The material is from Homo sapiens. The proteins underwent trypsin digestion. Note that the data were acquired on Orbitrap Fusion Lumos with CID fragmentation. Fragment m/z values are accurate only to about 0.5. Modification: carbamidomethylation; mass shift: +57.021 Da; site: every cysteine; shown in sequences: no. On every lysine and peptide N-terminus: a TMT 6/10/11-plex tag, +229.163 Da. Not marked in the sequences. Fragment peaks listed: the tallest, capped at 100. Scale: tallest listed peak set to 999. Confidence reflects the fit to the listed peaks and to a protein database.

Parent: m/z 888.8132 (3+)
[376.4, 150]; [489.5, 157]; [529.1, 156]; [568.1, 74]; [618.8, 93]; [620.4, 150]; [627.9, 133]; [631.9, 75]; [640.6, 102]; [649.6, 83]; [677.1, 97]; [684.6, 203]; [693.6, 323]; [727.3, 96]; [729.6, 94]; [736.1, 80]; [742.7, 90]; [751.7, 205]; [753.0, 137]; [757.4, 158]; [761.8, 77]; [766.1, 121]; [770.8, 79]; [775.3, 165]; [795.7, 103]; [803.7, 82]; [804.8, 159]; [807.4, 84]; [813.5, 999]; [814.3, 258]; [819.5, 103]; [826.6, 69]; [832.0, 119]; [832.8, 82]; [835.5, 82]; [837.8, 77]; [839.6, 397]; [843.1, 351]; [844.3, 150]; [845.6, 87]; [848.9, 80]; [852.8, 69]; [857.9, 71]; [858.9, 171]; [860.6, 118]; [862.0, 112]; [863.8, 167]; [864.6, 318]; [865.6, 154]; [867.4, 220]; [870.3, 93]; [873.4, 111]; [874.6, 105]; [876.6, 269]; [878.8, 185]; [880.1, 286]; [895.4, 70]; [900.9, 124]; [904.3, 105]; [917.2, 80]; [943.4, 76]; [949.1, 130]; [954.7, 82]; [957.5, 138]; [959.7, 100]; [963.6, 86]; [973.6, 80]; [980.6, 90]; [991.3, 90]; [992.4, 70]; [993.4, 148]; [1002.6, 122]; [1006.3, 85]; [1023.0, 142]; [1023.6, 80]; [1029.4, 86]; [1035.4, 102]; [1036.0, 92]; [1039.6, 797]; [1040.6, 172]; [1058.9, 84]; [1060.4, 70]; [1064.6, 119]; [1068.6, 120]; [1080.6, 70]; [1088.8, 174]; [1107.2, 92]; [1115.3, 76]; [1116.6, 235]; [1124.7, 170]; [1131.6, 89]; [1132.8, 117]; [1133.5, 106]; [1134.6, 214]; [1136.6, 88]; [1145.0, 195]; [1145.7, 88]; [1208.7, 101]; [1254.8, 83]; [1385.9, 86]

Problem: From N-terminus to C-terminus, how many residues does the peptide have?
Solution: Number of residues: 21.

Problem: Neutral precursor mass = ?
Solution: 2663.418 Da, obtained as 3 × (m/z − 1.00728).

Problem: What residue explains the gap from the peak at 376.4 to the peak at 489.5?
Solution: The difference is 113.1, which corresponds to leucine or isoleucine (L/I), residue mass 113.1.

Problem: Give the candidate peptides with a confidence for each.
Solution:
* EGLPMGPQPPPEANGVIMMLK (very strong)

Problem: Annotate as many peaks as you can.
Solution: 376.4 is y1; 489.5 is y2; 620.4 is y3; 864.6 is y5; 963.6 is y6; 1134.6 is y8; 568.1 is y8^2; 813.5 is y13^2; 954.7 is y16^2; 1068.6 is y18^2; 1039.6 is b8; 766.1 is b13^2; 957.5 is b17^2; 1088.8 is b19^2; 865.6 is y5 13C; 1040.6 is b8 13C

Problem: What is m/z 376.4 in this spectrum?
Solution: The ion y1 accounts for m/z 376.4: the last residue (K), charge 1+.

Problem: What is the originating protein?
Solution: CDK2-associated and cullin domain-containing protein 1 (CACUL1, Q86Y37), residues 72 to 92.

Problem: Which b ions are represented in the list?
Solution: b8, b13, b17 and b19.